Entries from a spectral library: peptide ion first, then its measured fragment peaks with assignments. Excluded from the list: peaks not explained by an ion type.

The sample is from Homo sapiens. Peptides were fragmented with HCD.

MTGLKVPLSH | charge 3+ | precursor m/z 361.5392
110.07; I=0.456 imm H
156.08; I=1.000 y1+
183.15; I=0.147 PL-CO internal
205.10; I=0.215 a2+
211.14; I=0.126 PL internal
225.10; I=0.459 y2-H2O+
227.13; I=0.284 y4++
233.10; I=0.070 b2+
242.19; I=0.059 LK internal
243.11; I=0.724 y2+
272.11; I=0.058 b3-H2O+
272.16; I=0.060 TGL internal
298.18; I=0.154 PLS internal
356.19; I=0.176 y3+
398.28; I=0.170 GLKV internal
435.23; I=0.174 y4-H2O+
453.24; I=0.751 y4+
552.31; I=0.257 y5+
680.41; I=0.058 y6+
Posterior probability: 99%

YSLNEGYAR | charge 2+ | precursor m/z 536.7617
136.08; I=1.000 imm Y
173.13; I=0.155 SL-CO internal
175.12; I=0.147 y1+
183.12; I=0.069 SL-H2O internal
201.13; I=0.061 SL internal
223.11; I=0.363 a2+
233.10; I=0.112 b2-H2O+
246.16; I=0.074 y2+
251.11; I=0.239 b2+
346.18; I=0.075 b3-H2O+
466.25; I=0.514 y4+
595.29; I=0.299 y5+
692.31; I=0.131 y6-NH3+
709.34; I=0.772 y6+
805.40; I=0.056 y7-NH3+
822.42; I=0.499 y7+
892.43; I=0.078 y8-NH3+
909.46; I=0.509 y8+
Posterior probability: 99%

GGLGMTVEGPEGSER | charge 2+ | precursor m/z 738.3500
175.12; I=0.085 y1+
228.14; I=0.069 b3+
257.16; I=0.031 a4+
285.16; I=0.161 b4+
290.12; I=0.055 GMT internal
388.21; I=0.107 a5+
416.20; I=0.068 b5+
448.22; I=0.136 y4+
499.24; I=0.083 b6-H2O+
517.25; I=0.070 b6+
598.31; I=0.173 b7-H2O+
674.32; I=0.227 y6+
727.35; I=0.069 b8-H2O+
729.35; I=0.089 precursor-H2O++
731.34; I=1.000 y7+
842.38; I=0.115 y8-H2O+
860.39; I=0.877 y8+
959.45; I=0.417 y9+
1060.50; I=0.711 y10+
1191.54; I=0.111 y11+
1248.57; I=0.132 y12+
Posterior probability: 99%

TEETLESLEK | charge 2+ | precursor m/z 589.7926
129.10; I=0.136 y1-H2O+
147.11; I=0.128 y1+
203.10; I=0.991 a2+
213.09; I=0.088 b2-H2O+
231.10; I=0.770 b2+
243.13; I=0.034 LE internal
258.14; I=0.034 y2-H2O+
276.16; I=0.039 y2+
342.13; I=0.076 b3-H2O+
360.14; I=0.111 b3+
389.24; I=0.046 y3+
443.18; I=0.081 b4-H2O+
476.27; I=0.335 y4+
587.30; I=0.044 y5-H2O+
605.31; I=0.284 y5+
718.40; I=0.293 y6+
819.45; I=0.553 y7+
930.48; I=0.234 y8-H2O+
948.49; I=1.000 y8+
1059.52; I=0.042 y9-H2O+
1077.53; I=0.039 y9+
Posterior probability: 99%